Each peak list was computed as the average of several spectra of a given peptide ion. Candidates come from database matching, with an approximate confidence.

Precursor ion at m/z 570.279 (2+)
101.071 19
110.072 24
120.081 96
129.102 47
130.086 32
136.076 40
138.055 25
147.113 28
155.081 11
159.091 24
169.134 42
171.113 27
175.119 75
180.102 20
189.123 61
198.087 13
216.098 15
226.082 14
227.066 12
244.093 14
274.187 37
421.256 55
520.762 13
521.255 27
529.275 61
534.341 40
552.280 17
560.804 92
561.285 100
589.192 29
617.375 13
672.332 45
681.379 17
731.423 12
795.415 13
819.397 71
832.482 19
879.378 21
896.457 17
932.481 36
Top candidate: QDTNM(ox)LFVR
Posterior probability: 99%
Chemical formula: C48H78N14O16S
Monoisotopic mass: 1138.5441 Da
Matched intensity: 34%
Bond coverage: 7 of 8
Fragment matches:
  101.07 a1
  120.08 imm(F)
  175.12 y1
  216.10 a2
  226.08 b2-H2O
  227.07 b2-NH3
  244.09 b2
  274.19 y2
  421.26 y3
  534.34 y4
  589.19 b5-NH3
  617.38 y5-CH4SO
  681.38 y5
  731.42 y6-CH4SO
  795.42 y6

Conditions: The sample comes from Escherichia coli. Fragment ions were generated by HCD.